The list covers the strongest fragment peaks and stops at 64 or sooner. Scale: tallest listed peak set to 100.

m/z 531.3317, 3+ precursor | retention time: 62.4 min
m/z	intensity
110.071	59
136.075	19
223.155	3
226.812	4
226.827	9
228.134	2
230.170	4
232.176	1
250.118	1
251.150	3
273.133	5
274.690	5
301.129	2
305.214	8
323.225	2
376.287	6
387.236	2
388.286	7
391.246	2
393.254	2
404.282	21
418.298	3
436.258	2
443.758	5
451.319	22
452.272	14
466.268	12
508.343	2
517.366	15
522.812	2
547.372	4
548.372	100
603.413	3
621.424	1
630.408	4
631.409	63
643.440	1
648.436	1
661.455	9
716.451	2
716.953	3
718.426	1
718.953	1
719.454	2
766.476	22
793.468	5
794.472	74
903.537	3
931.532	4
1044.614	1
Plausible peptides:
1. (tmtpro)-VINYHLPK(tmtpro), 99%
Molecular formula: C63[13C]14H124N14[15N]4O17; Precursor mass error: -0.6 ppm; Intensity explained: 85%; Backbone bonds with an ion: 7 of 7
Fragment matches: 110.071 is H immonium, 136.075 is Y immonium, 223.155 is internal HL-CO, 228.134 is internal IN, 251.150 is internal HL, 273.133 is internal YH-CO, 274.690 is y2²⁺, 301.129 is internal YH, 305.214 is cleaved tag, 376.287 is a1, 391.246 is y4-NH3²⁺, 404.282 is b1, 451.319 is y1, 466.268 is b5²⁺, 517.366 is b2, 522.812 is b6²⁺, 548.372 is y2, 603.413 is a3, 631.409 is b3, 661.455 is y3, 766.476 is a4, 794.472 is b4, 903.537 is a5, 931.532 is b5, 1044.614 is b6

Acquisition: The sample was taken from Bdellovibrio bacteriovorus HD100. Proteolysis was carried out with trypsin. The measurements were made on Orbitrap Fusion Lumos.